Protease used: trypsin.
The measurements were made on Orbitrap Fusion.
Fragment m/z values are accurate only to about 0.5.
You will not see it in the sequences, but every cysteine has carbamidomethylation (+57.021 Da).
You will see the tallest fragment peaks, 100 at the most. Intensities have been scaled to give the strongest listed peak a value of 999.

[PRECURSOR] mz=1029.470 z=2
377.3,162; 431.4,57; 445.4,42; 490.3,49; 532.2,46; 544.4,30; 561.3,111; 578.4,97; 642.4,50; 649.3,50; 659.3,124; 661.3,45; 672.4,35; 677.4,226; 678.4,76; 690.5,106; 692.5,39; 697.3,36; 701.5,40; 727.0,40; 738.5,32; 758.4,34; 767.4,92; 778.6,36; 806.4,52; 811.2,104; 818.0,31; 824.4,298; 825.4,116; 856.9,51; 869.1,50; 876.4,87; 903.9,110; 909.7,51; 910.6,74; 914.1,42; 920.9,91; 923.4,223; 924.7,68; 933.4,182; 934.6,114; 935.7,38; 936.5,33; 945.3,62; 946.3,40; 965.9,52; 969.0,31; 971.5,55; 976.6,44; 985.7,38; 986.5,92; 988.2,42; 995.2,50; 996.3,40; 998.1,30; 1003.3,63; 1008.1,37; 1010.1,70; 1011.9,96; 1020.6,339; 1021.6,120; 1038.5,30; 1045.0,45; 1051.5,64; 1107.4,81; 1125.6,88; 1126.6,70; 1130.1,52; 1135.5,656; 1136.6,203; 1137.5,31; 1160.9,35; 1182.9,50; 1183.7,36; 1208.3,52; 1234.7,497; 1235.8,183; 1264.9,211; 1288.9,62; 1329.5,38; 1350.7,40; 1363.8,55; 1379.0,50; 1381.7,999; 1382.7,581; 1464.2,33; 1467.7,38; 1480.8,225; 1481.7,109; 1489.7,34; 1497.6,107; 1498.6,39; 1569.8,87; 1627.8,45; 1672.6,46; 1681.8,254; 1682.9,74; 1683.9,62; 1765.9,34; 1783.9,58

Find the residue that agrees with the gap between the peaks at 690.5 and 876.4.
The residue mass of tryptophan (W) is 186.1, which matches the gap of 185.9.

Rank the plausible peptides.
#1 ADEDFVFVDSGWEALTEK 99%

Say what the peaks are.
377.3 -> y3, 490.3 -> y4, 544.4 -> y5-NH3, 561.3 -> y5, 578.4 -> b5, 649.3 -> a6, 659.3 -> b6-H2O, 672.4 -> y6-H2O, 677.4 -> b6, 678.4 -> b6 M+1, 690.5 -> y6, 806.4 -> b7-H2O, 824.4 -> b7, 825.4 -> b7 M+1, 876.4 -> y7, 923.4 -> b8, 933.4 -> y8, 934.6 -> y8 M+1, 1038.5 -> b9, 1107.4 -> b10-H2O, 1125.6 -> b10, 1126.6 -> b10 M+1, 1135.5 -> y10, 1136.6 -> y10 M+1, 1234.7 -> y11, 1235.8 -> y11 M+1, 1350.7 -> b12-H2O, 1363.8 -> y12-H2O, 1381.7 -> y12, 1382.7 -> y12 M+1, 1480.8 -> y13, 1481.7 -> y13 M+1, 1497.6 -> b13, 1498.6 -> b13 M+1, 1627.8 -> y14, 1681.8 -> b15, 1682.9 -> b15 M+1

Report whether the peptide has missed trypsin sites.
No site was missed.

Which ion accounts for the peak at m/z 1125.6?
The peak at m/z 1125.6 belongs to b10, i.e. the first 10 residues (ADEDFVFVDS), charge 1+.

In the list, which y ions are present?
y3, y4, y5, y6, y7, y8, y10, y11, y12, y13 and y14.

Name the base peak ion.
The peak at m/z 1381.7 is the ion y12, which here means the last 12 residues (FVDSGWEALTEK), charge 1+.